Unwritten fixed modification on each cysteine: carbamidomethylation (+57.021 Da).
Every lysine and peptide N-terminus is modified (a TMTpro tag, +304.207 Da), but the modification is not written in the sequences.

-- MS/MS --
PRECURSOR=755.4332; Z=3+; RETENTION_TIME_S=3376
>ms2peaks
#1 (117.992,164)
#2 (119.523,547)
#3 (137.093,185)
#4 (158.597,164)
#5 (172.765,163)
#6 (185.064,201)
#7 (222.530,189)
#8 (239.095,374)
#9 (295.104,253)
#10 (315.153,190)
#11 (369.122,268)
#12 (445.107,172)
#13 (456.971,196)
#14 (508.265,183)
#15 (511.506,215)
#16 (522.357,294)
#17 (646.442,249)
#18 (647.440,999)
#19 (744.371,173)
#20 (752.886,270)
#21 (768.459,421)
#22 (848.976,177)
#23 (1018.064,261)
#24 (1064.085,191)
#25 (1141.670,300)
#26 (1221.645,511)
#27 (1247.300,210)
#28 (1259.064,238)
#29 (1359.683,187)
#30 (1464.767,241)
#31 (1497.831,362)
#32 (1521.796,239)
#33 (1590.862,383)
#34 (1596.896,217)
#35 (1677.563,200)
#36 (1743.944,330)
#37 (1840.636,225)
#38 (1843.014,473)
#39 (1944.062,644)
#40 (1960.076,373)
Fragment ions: 647.440 -> y3 +PVK | 1141.670 -> z8 | 1497.831 -> z11 +NIE | 1596.896 -> z12 +V | 1743.944 -> z13 +M[Oxidation] | 1843.014 -> z14 +V | 1221.645 -> b8 | 522.357 -> c2 +TV | 768.459 -> c4 +M[Oxidation]V | 1464.767 -> c10 | 1521.796 -> c11 +G
Suggested sequence: TVM[Oxidation]VNIENPEGIPVK (99%)
Chemical formula: C88[13C]14H172N20[15N]4O30S
Precursor error: +1.5 ppm
Taxon: Homo sapiens
Precursor neutral mass: 2263.278 Da
Order not shown by the fragments: N5-E7, P9-E10, P13-K15

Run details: The biological material was derived from Homo sapiens. The sample: material: aortic valve leaflet; extract: guanidine HCl extract, glycopeptide enriched (HILIC-Z); multiplexed groups: control valve, noncalcified and calcified regions of diseased valve, pooled reference. The proteins underwent trypsin digestion. Instrument and fragmentation method: Orbitrap Ascend, EThcD.